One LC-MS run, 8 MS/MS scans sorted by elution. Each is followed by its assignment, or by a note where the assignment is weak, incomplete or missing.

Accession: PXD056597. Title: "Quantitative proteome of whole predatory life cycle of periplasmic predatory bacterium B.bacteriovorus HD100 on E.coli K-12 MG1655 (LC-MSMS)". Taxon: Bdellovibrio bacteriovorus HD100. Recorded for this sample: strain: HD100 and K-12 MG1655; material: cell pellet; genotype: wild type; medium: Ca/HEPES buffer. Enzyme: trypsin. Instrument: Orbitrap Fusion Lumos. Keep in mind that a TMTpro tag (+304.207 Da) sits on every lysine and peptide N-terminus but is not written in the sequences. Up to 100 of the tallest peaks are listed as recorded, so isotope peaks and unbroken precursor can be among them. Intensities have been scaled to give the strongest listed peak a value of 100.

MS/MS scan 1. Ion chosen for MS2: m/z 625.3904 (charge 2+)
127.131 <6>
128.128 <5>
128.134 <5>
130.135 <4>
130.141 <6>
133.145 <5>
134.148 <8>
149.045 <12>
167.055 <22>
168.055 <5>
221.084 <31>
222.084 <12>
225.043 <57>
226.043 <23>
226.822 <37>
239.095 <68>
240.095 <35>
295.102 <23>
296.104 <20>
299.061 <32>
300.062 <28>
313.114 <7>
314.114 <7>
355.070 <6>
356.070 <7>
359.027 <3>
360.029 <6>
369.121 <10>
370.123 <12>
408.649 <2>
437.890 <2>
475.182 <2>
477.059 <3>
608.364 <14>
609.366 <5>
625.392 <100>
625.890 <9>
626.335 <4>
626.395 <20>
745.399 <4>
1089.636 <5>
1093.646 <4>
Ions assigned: no assignments
Candidate sequences: no peptide assigned
Neutral mass: 1248.766 Da

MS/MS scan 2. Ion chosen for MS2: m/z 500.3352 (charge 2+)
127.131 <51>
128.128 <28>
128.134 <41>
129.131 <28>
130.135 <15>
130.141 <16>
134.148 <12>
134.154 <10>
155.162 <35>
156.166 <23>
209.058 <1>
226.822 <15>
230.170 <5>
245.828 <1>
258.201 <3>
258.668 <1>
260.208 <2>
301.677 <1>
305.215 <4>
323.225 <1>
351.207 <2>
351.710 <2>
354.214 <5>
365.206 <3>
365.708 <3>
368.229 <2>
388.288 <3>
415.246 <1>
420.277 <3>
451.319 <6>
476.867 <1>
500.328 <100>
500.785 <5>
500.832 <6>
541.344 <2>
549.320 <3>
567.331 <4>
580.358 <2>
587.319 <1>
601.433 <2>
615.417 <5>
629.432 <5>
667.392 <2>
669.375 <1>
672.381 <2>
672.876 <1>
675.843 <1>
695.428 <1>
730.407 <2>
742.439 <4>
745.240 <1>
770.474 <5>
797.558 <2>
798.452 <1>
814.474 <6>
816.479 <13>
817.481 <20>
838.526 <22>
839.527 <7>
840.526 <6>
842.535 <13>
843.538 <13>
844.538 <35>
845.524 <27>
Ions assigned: no assignments
Candidate sequences: no confident match
Neutral mass: 998.656 Da

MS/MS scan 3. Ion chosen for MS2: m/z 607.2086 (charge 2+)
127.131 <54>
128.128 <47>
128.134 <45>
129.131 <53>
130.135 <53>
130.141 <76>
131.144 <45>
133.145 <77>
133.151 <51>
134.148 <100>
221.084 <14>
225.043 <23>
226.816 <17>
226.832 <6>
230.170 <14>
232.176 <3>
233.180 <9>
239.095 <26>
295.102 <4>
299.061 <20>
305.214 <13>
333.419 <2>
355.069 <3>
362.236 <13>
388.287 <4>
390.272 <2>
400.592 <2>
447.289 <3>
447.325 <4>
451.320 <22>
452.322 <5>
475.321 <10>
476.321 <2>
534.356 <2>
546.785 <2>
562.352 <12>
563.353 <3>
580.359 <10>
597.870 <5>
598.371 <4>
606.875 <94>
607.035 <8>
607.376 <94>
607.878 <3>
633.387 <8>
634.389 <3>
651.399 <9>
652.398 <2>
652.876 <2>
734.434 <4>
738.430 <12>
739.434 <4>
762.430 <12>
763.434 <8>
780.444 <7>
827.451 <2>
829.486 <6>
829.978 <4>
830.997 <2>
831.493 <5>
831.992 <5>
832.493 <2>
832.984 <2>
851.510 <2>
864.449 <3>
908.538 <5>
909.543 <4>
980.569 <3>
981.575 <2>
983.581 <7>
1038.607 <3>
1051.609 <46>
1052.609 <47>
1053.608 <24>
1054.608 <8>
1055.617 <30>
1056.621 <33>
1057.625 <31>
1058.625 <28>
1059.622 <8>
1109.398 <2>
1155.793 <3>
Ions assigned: no assignments
Candidate sequences: no reliable match
Neutral mass: 1212.403 Da

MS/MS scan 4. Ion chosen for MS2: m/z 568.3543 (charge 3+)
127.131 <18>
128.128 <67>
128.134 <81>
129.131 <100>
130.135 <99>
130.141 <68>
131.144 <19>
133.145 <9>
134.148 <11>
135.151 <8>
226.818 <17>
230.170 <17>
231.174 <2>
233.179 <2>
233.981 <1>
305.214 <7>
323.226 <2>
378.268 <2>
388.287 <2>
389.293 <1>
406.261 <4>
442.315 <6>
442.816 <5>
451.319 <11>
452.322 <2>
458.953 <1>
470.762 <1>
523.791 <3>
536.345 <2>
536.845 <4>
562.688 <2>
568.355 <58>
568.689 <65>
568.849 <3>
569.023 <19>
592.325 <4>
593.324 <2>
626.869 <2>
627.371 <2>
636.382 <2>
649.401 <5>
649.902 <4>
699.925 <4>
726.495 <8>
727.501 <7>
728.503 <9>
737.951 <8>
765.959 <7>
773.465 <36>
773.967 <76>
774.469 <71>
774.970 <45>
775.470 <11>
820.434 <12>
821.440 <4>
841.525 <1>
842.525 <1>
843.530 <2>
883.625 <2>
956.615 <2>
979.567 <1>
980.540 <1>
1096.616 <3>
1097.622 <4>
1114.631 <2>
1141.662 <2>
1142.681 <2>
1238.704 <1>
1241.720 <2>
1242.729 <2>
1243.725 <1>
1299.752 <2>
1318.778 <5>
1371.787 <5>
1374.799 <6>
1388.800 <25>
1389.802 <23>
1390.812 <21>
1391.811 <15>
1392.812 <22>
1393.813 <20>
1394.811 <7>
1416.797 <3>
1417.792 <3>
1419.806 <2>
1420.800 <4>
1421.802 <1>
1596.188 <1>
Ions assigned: y1 +K (451.319), y2 +K (883.625), y2²⁺ (442.315), y6²⁺ (649.401), b1 +T (406.261), b3 +GE (592.325), b5 +LD (820.434), b6²⁺ +K (626.869), a1 (378.268), precursor³⁺ (568.355), intact tag (305.214), tag reporter (127.131), tag reporter (128.128), tag reporter (128.134), tag reporter (129.131), tag reporter (130.135), tag reporter (130.141), tag reporter (131.144), tag reporter (133.145), tag reporter (134.148), tag reporter (135.151), y2²⁺+i (442.816), y1+i (452.322), precursor³⁺+i (568.689), precursor³⁺+2i (569.023), b3+i (593.324), b6²⁺+i (627.371), y6²⁺+i (649.902), b5+i (821.440)
Candidate sequences: {"TGELDKK": "uncertain"}
Neutral mass: 1702.041 Da

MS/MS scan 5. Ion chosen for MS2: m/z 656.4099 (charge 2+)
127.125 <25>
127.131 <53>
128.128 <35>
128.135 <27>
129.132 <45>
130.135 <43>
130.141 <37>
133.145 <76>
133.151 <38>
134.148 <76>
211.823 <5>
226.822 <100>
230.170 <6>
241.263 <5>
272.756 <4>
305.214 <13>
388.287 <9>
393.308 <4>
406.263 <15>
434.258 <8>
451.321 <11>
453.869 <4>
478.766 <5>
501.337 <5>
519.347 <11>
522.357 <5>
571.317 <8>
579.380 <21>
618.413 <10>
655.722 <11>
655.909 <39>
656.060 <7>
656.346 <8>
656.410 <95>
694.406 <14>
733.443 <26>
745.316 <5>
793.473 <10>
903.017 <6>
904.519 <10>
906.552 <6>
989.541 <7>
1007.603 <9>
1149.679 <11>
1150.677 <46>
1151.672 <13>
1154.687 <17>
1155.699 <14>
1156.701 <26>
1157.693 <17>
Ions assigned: no assignments
Candidate sequences: no reliable match
Neutral mass: 1310.805 Da

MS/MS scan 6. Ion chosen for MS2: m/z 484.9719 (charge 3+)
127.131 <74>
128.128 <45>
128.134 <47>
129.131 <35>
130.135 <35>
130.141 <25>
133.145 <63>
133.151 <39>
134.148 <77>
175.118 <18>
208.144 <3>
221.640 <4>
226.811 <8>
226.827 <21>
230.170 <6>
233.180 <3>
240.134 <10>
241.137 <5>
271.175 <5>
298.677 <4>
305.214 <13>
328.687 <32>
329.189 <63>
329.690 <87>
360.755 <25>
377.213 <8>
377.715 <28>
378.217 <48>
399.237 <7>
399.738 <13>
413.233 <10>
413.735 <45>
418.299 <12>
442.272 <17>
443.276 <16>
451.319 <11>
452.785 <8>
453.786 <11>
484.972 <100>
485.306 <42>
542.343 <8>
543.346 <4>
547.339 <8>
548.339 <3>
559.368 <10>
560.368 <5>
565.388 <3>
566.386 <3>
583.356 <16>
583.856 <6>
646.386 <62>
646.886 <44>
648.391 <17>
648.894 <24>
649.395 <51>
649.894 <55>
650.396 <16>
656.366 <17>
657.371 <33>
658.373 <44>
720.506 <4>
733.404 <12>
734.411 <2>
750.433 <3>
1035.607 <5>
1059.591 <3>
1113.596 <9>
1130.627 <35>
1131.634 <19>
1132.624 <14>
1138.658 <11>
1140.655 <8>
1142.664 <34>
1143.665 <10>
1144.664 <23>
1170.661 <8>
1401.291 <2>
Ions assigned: y1 +R (175.118), y3 +KL (720.506), y3²⁺ (360.755), y5²⁺ +AD (453.786), y6 +E (1035.607), b1 +L (418.299), b2 +E (547.339), b4 +AD (733.404), b5²⁺ +K (583.356), y2-NH3 (271.175), precursor³⁺ (484.972), intact tag (305.214), tag reporter (127.131), tag reporter (128.128), tag reporter (128.134), tag reporter (129.131), tag reporter (130.135), tag reporter (130.141), tag reporter (133.145), tag reporter (133.151), tag reporter (134.148), precursor³⁺+i (485.306), b2+i (548.339), b5²⁺+i (583.856), b4+i (734.411)
Candidate sequences: {"LEADKLR": "favoured"}
Neutral mass: 1451.894 Da

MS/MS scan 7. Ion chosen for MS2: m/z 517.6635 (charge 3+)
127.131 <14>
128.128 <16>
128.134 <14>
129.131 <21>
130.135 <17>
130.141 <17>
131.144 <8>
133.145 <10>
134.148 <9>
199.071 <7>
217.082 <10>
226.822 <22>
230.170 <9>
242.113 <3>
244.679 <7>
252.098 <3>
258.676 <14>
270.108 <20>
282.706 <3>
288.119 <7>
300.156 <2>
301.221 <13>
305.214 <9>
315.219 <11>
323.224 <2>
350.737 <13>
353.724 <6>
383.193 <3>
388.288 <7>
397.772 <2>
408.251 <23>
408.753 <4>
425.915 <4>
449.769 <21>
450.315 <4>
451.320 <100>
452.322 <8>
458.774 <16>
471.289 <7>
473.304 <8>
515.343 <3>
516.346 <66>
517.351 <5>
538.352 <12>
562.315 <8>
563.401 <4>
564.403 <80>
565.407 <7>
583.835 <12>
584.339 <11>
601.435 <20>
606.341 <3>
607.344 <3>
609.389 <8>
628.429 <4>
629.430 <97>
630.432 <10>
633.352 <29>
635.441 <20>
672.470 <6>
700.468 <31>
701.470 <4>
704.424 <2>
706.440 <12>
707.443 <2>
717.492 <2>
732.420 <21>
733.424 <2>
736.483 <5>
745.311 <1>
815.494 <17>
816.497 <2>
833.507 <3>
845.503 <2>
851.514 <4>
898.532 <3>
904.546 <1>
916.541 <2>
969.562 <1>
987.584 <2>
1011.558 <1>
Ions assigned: y1 +K (451.320), y2 +L (564.403), y2²⁺ (282.706), y3 +A (635.441), b4 (732.420), b5 +L (845.503), b6 +A (916.541), b7 +A (987.584), b6-H2O (898.532), b7-H2O (969.562), a4 (704.424), intact tag (305.214), tag reporter (127.131), tag reporter (128.128), tag reporter (128.134), tag reporter (129.131), tag reporter (130.135), tag reporter (130.141), tag reporter (131.144), tag reporter (133.145), tag reporter (134.148), y1+i (452.322), y2+i (565.407), b4+i (733.424)
Candidate sequences: {"NEAILAALK": "favoured"}
Neutral mass: 1549.969 Da
Likely also present: GEAAVLPASK/3 at m/z 517.65, with y2 (538.352), b3 (562.315), y3 (609.389), b4 (633.352), y4 (706.440)

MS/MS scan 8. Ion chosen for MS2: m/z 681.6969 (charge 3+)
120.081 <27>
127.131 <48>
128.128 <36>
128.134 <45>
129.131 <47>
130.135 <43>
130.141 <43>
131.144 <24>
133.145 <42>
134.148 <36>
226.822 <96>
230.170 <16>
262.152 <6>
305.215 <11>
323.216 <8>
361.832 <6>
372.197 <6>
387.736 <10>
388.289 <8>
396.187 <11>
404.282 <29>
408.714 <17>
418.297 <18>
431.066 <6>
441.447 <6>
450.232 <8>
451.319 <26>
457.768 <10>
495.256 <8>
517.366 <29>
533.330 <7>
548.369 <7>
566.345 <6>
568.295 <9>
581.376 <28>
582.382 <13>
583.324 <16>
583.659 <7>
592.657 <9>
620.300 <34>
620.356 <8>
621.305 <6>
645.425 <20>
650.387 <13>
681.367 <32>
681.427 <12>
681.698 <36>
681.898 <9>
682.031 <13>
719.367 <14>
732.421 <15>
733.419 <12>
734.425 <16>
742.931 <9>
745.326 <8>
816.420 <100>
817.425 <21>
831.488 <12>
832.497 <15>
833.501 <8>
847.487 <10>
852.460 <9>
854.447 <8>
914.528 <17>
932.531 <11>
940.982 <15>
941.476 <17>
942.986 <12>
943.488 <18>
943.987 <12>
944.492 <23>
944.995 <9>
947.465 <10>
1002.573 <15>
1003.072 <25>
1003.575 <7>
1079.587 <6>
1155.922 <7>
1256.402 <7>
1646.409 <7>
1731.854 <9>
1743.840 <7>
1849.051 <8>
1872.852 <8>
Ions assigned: no assignments
Candidate sequences: none found
Neutral mass: 2042.069 Da